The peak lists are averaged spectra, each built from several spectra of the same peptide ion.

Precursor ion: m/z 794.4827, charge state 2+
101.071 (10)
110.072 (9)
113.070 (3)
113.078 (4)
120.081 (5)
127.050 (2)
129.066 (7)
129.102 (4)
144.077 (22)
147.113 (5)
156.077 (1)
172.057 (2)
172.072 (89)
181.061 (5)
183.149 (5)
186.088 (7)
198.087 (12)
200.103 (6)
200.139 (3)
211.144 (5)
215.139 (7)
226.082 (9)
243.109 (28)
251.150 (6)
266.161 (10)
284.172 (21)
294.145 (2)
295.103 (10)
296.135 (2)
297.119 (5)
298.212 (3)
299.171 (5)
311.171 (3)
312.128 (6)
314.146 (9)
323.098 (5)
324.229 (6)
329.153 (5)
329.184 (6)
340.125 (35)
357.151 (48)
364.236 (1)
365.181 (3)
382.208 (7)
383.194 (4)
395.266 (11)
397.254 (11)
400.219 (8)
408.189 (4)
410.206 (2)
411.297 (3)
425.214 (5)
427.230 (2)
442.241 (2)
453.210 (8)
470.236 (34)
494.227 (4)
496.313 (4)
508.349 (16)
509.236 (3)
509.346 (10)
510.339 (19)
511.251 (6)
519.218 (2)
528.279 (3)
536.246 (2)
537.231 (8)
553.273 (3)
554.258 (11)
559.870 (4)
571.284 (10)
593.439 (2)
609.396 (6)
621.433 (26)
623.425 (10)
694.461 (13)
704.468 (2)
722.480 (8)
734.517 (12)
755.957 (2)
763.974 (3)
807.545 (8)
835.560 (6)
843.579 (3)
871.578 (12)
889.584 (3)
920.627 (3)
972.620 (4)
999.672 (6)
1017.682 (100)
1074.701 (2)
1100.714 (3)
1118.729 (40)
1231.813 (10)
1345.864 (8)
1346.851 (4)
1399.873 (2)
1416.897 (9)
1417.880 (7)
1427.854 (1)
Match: [+43.0058]-QANLTPLLAILLHK
Assignment confidence: confident
Close rivals: nothing close
Formula: C73H126N20O19
Calculated mass: 1586.9508 Da
Protein: Uncharacterized protein YbiB (ybiB, P30177)
Taxon: Escherichia coli
Annotated peaks: 101.07 Imm-Q, 110.07 Imm-H, 129.10 y1-H2O, 144.08 a1, 147.11 y1, 172.07 b1, 183.15 internal-PL-CO, 186.09 internal-AN, 211.14 internal-PL, 215.14 internal-LT, 226.08 b2-NH3, 243.11 b2, 251.15 internal-LH, 266.16 y2-H2O, 284.17 y2, 298.21 internal-LLA, 299.17 internal-ANL, 311.17 internal-NLT-H2O, 324.23 internal-PLL, 329.15 a3, 329.18 internal-NLT, 340.13 b3-NH3, 357.15 b3, 364.24 internal-LLH, 395.27 internal-PLLA, 397.25 y3, 400.22 internal-ANLT, 411.30 internal-LLAI, 442.24 a4, 453.21 b4-NH3, 470.24 b4, 508.35 internal-PLLAI, 509.35 y9++, 510.34 y4, 553.27 b5-H2O, 554.26 b5-NH3, 559.87 y10++, 571.28 b5, 621.43 internal-PLLAIL, 623.43 y5, 694.46 y6, 807.55 y7, 920.63 y8, 1017.68 y9, 1100.71 y10-H2O, 1118.73 y10, 1231.81 y11, 1345.86 y12, 1346.85 y12 isotope, 1399.87 y13-NH3, 1416.90 y13, 1417.88 y13 isotope

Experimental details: The sample comes from Escherichia coli. Acquired with HCD fragmentation.